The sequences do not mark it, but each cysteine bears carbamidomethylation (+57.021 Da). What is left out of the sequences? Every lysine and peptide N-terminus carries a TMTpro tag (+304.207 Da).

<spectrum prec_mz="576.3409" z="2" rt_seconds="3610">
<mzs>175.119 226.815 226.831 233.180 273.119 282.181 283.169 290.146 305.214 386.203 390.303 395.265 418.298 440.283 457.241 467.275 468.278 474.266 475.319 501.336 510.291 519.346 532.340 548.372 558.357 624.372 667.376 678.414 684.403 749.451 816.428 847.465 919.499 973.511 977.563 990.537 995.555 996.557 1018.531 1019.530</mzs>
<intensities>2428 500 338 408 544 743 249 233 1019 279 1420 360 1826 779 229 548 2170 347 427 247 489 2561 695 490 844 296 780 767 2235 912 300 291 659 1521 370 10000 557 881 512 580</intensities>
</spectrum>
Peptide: YPIALDR
Probability correct: 0.99
Lower-ranked matches: nothing close
Theoretical neutral mass: 1150.6671 Da; Share of listed intensity explained: 36%; Bond coverage: 5 of 6; Source protein: Glycine zipper 2TM domain-containing protein (Bd1047, Q6MP21); Residues: 228-234; Observed mass: 1150.667 Da
Fragment annotation:
175.119 → y1
273.119 → y2-NH3
282.181 → PIA internal
290.146 → y2
305.214 → intact tag
386.203 → y3-NH3
395.265 → PIAL internal
440.283 → a1
457.241 → y4-NH3
468.278 → b1
474.266 → y4
510.291 → PIALD internal
667.376 → y6-NH3
678.414 → b3
684.403 → y6
749.451 → b4
977.563 → b6

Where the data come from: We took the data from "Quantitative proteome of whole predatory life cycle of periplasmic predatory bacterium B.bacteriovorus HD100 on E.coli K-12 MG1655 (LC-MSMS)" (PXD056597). The biological material was derived from Bdellovibrio bacteriovorus HD100. Sample conditions: strain: HD100 and K-12 MG1655; material: cell pellet; genotype: wild type; medium: Ca/HEPES buffer. Enzyme used for proteolysis: trypsin. Data acquired on Orbitrap Fusion Lumos.